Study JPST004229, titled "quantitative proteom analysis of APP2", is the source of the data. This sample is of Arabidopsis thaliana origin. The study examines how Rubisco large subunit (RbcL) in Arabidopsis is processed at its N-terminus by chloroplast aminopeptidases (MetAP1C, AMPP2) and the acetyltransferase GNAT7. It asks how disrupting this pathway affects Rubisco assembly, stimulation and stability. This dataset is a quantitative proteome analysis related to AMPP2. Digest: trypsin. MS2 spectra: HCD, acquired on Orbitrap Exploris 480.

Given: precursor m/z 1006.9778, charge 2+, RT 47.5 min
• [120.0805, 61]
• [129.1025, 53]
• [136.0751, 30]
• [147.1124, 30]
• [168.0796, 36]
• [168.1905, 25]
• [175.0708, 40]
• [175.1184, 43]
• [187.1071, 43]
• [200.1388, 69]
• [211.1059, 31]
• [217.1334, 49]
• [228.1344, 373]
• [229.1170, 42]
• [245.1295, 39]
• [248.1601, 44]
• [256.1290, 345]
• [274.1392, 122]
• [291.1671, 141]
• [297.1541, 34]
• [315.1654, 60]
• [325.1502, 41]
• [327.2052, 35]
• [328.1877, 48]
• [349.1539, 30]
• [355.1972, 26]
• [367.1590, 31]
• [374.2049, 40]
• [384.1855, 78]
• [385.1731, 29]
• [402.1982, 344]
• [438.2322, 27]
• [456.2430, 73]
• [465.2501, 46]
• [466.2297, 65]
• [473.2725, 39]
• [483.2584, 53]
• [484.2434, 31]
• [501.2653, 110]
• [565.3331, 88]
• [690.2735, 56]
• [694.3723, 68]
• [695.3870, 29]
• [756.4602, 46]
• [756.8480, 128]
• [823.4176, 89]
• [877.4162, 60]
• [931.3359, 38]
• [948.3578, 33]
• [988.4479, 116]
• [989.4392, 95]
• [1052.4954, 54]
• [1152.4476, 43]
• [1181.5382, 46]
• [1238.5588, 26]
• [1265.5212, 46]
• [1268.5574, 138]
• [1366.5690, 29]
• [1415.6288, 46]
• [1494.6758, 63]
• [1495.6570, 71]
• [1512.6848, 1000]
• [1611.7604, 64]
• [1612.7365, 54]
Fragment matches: 147.1124 y1+ +K; 248.1601 y2+ +T; 565.3331 y5+ +GFL; 694.3723 y6+ +E; 823.4176 y7+ +E; 1052.4954 y9+ +ND; 1181.5382 y10+ +E; 1268.5574 y11+ +S; 1415.6288 y12+ +F; 1512.6848 y13+ +P; 756.8480 y13++; 1611.7604 y14+ +V; 175.0708 b2+ +SS; 274.1392 b3+ +V; 402.1982 b4+ +Q; 501.2653 b5+ +V; 129.1025 y1-H2O+; 1494.6758 y13-H2O+; 1495.6570 y13-NH3+; 256.1290 b3-H2O+; 384.1855 b4-H2O+; 385.1731 b4-NH3+; 483.2584 b5-H2O+; 484.2434 b5-NH3+; 374.2049 a4+; 473.2725 a5+; 187.1071 int SV; 200.1388 int VQ-CO; 217.1334 int PF-CO; 228.1344 int VQ; 245.1295 int PF; 297.1541 int SVQ-H2O; 315.1654 int SVQ; 690.2735 int PFSEND; 120.0805 imm. F
Putative peptide: SSVQVPFSENDEEGFLTK
Probability: 99%
Modifications: none; Chemical formula: C88H133N21O33; Share of listed intensity explained: 74%; Neutral mass: 2011.941 Da; Order not shown by the fragments: N10-D11, G14-L16